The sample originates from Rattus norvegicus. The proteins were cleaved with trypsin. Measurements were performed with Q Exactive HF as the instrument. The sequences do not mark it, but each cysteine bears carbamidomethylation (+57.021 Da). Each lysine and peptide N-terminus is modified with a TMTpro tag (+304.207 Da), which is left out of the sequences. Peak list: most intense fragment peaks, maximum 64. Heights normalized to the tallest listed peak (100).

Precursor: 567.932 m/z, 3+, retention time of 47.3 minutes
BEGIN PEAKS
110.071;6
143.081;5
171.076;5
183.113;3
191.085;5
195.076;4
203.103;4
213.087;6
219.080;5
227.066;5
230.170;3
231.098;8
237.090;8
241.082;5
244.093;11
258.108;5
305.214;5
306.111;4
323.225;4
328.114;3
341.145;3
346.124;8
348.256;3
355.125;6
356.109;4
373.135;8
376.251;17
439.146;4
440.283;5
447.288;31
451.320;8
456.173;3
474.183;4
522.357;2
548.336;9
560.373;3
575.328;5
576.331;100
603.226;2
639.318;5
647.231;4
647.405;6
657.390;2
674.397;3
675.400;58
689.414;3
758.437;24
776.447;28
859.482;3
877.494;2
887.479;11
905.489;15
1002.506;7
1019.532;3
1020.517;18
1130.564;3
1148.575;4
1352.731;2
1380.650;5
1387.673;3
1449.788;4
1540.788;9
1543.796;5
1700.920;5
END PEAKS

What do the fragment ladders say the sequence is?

A precursor at m/z 567.932 with charge 3+ means a neutral mass of 1700.774 Da.

From a start of one proton (1.007), the b ions read from the N-terminal end:
b1 376.251: +375.244 = A with the terminal +304.21
b2 447.288: +71.037 = A
b3 576.331: +129.043 = E
b4 675.400: +99.069 = V
b5 776.447: +101.047 = T
b6 905.489: +129.042 = E
b7 1020.517: +115.028 = D
b8 1148.575: +128.058 = Q
Final b -> MH+ less water: 535.20 = residues not identified by this step

What the steps support is AAEVTEDQ<535.20>; they leave the rest open.

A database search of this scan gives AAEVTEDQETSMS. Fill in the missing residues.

535.20 Da is ETSMS, whose residues add up to 535.195.
The peptide's calculated mass is 1700.774 Da.

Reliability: 0.99
Fragment annotation: {"576.331": "b3", "675.400": "b4", "447.288": "b2", "776.447": "b5", "758.437": "b5-H2O", "1020.517": "b7", "376.251": "b1", "905.489": "b6", "887.479": "b6-H2O", "244.093": "internal DQ", "548.336": "a3", "346.124": "internal TED", "237.090": "y2", "231.098": "internal TE", "373.135": "internal EDQ", "1002.506": "b7-H2O", "647.405": "a4", "213.087": "internal TE-H2O", "355.125": "internal EDQ-H2O", "258.108": "internal QE", "305.214": "intact tag", "219.080": "y2-H2O", "474.183": "internal TEDQ", "203.103": "internal TE-CO", "1148.575": "b8", "306.111": "y3-H2O", "1130.564": "b8-H2O", "348.256": "a1", "328.114": "internal TED-H2O", "657.390": "b4-H2O", "877.494": "a6"}